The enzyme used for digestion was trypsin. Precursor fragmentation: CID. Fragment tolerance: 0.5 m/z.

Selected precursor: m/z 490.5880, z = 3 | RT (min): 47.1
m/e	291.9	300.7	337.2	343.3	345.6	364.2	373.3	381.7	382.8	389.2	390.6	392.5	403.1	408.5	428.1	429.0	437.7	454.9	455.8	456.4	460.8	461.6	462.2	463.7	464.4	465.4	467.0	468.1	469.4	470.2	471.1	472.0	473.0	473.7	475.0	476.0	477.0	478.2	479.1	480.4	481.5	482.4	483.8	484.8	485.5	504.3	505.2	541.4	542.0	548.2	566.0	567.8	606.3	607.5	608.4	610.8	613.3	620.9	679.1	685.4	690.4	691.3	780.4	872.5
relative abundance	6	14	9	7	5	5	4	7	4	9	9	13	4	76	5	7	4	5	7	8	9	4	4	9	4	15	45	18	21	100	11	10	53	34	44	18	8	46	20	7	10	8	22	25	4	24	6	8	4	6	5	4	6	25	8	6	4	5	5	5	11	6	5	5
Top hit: (cam)-LGHLQSSWDTLR, probability 0.35; else LGH(cam)LQSSWDTLR, probability 0.25
Fragment ions, assuming the first:
337.2: a3
389.2: y3 or y6++
390.6: b7++
475.0: b8-H2O++
478.2: b4
483.8: b8++
484.8: precursor-H2O+++
504.3: y4
505.2: y4 13C
541.4: b9++
606.3: b5
690.4: y5
691.3: y5 13C
780.4: b7